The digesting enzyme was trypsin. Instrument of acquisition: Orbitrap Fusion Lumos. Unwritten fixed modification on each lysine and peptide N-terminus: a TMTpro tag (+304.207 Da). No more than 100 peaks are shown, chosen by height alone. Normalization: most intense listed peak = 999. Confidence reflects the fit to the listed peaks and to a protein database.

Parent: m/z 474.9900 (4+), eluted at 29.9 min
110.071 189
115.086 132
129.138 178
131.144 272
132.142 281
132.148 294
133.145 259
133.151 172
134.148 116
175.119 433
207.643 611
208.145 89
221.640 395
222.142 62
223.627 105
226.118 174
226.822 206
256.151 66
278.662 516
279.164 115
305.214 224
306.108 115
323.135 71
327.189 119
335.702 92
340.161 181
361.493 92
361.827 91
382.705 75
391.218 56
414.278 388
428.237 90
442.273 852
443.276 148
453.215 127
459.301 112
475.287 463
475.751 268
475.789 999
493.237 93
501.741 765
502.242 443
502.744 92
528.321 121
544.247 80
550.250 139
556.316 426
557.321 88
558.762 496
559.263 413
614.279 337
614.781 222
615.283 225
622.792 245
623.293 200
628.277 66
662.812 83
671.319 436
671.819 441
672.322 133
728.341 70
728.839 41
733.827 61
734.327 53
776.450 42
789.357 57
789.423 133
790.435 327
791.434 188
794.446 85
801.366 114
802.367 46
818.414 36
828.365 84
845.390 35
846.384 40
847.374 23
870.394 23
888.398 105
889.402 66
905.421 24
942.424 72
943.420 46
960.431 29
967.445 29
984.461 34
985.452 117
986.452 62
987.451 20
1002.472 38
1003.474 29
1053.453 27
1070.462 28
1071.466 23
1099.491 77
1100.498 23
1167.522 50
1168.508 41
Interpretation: HNPQNPSWADRDR (confident)
Modifications: only the fixed ones
Formula: C74[13C]7H122N26[15N]2O25
Calculated mass: 1895.9311 Da
Precursor error: -0.1 ppm
Matched intensity: 70%
Backbone bonds with an ion: 8 of 12
Neutral mass: 1895.931 Da
Order taken from the database: S7-D10, R11-D12
What each peak is:
110.07	imm(H)
129.14	reporter ion
131.14	reporter ion
132.14	reporter ion
132.15	reporter ion
133.15	reporter ion
133.15	reporter ion
134.15	reporter ion
175.12	y1
221.64	b1 2+
222.14	b1 2+ M+1
223.63	y3 2+
226.12	internal-PQ
278.66	b2 2+
279.16	b2 2+ M+1
305.21	intact tag
327.19	b3 2+
340.16	internal-NPQ
382.71	b4-NH3 2+
391.22	b4 2+
414.28	a1
428.24	y3-H2O
442.27	b1
443.28	b1 M+1
453.22	y7 2+
501.74	y8 2+
502.24	y8 2+ M+1
502.74	y8 2+ M+2
528.32	a2
544.25	y4-NH3
550.25	y9-NH3 2+
556.32	b2
557.32	b2 M+1
558.76	y9 2+
559.26	y9 2+ M+1
614.28	y10-NH3 2+
614.78	y10-NH3 2+ M+1
615.28	y10-NH3 2+ M+2
622.79	y10 2+
623.29	y10 2+ M+1
671.32	y11 2+
671.82	y11 2+ M+1
672.32	y11 2+ M+2
728.34	y12 2+
728.84	y12 2+ M+1
801.37	y6-NH3
802.37	y6-NH3 M+1
888.40	y7-NH3
889.40	y7-NH3 M+1
905.42	y7
984.46	y8-H2O
985.45	y8-NH3
986.45	y8-NH3 M+1
987.45	y8-NH3 M+2
1002.47	y8
1003.47	y8 M+1
1099.49	y9-NH3
1100.50	y9-NH3 M+1